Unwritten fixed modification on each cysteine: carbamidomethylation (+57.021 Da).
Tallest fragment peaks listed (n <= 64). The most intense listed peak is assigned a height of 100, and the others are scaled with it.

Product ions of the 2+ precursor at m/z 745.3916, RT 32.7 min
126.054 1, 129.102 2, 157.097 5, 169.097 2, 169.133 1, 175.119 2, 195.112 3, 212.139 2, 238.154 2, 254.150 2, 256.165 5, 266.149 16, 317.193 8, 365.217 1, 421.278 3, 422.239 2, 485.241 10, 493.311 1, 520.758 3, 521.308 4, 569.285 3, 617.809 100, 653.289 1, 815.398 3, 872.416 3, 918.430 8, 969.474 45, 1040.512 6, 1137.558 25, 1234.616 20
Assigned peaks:
  175.119 y1 +R
  317.193 y3 +AA
  815.398 y8
  872.416 y9 +G
  969.474 y10 +P
  485.241 y10++
  1040.512 y11 +A
  520.758 y11++
  1137.558 y12 +P
  569.285 y12++
  1234.616 y13 +P
  617.809 y13++
  157.097 b2 +GV
  256.165 b3 +V
  521.308 b6 +PPA
  238.154 b3-H2O
  129.102 a2
  493.311 a6
  169.097 internal-PA
  195.112 internal-PP
  266.149 internal-PPA
  365.217 internal-VPPA
Best match: GVVPPAPGPQASDAAR - almost certain, 99%
Modifications: none
Calculated mass: 1488.7685 Da
Precursor error: +0.1 ppm
Intensity explained: 93%
Protein: Ysc84 actin-binding domain-containing protein (SMACR_08560, A0A8S9A4L9)
Protein positions: 621-636
Taxon: Sordaria macrospora
Neutral mass: 1488.769 Da

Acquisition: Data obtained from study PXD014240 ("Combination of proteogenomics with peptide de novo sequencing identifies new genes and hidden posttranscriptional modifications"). This one is from Sordaria macrospora. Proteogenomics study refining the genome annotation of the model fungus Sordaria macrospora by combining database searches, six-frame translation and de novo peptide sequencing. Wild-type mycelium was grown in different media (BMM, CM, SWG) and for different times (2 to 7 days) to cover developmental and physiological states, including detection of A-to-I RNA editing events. Sample conditions: strain: R19027 (wild type); genotype: wild type; genome: PRJNA391581; material: mycelium; time: 7 days; medium: BMM liquid medium; method: trypsin digestion, pH 8. Digestion protease: trypsin.